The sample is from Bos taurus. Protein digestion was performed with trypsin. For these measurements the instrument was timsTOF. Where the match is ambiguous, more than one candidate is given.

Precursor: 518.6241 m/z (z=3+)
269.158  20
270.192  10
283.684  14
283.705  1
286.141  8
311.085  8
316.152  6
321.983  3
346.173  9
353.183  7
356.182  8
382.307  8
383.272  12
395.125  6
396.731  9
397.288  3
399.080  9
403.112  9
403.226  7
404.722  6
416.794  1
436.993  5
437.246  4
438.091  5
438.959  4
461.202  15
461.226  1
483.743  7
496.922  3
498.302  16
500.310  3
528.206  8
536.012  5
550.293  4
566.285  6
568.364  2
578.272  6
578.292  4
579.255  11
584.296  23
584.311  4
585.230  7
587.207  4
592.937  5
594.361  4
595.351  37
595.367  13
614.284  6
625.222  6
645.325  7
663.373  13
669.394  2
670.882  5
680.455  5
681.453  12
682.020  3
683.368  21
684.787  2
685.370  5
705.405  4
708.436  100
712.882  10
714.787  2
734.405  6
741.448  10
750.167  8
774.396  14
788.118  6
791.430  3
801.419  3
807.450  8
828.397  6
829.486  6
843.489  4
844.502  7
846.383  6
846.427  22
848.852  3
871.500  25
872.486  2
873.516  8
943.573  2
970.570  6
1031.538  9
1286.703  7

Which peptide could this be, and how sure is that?
LLRDPIYVEVSIH [secure, 99%]

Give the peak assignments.
m/z 269.16: y2 +IH
m/z 584.31: y5 +EVS
m/z 683.37: y6 +V
m/z 846.43: y7 +Y
m/z 383.27: b3 +LLR
m/z 498.30: b4 +D
m/z 595.35: b5 +P
m/z 708.44: b6 +I
m/z 871.50: b7 +Y
m/z 970.57: b8 +V
m/z 437.25: y4-H2O
m/z 566.29: y5-H2O

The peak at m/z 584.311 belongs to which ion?
Peak at m/z 584.311, assigned y5: the last 5 residues (EVSIH), charge 1+.

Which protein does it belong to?
Zona pellucida sperm-binding protein 4 (ZP4, Q9BH11), residues 341 to 353.